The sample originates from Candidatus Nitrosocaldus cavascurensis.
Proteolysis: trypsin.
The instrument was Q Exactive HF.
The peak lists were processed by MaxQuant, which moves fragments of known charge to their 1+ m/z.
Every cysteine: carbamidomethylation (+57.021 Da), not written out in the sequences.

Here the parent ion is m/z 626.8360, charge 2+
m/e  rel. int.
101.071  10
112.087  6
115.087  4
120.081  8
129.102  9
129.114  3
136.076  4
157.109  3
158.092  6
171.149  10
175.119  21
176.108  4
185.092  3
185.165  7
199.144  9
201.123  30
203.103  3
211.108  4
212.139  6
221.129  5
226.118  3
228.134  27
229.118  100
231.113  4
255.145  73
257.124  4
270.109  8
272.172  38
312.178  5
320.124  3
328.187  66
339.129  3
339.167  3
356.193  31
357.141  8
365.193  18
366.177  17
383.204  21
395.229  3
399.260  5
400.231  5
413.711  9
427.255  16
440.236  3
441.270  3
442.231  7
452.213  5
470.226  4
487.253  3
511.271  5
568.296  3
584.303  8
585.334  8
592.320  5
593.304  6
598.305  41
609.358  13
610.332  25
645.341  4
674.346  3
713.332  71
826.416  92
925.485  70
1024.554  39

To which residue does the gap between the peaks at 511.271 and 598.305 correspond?
The gap equals 87.034 and corresponds to serine (S), which has a residue mass of 87.032.

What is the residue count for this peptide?
11 residues.

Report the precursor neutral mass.
1251.657 Da = 2 × (m/z − 1.00728).

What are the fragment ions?
175.119 (y1 +R); 312.178 (y2 +H); 440.236 (y3 +Q); 511.271 (y4 +A); 598.305 (y5 +S); 713.332 (y6 +D); 826.416 (y7 +I); 413.711 (y7(2+)); 925.485 (y8 +V); 1024.554 (y9 +V); 229.118 (b2 +VE); 328.187 (b3 +V); 427.255 (b4 +V); 157.109 (y1-H2O); 158.092 (y1-NH3); 568.296 (y10-H2O(2+)); 211.108 (b2-H2O); 201.123 (a2); 399.260 (a4); 171.149 (int(VV-CO)); 199.144 (int(VV)); 441.270 (int(EVVI)); 101.071 (Imm-Q); 112.087 (Imm-R-NH3); 129.114 (Imm-R)

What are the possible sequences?
VEVVIDSAQHR, confident

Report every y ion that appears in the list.
y1, y2, y3, y4, y5, y6, y7, y8 and y9.

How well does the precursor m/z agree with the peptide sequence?
The mass error is +0.2 ppm, as the calculated m/z is 626.8359.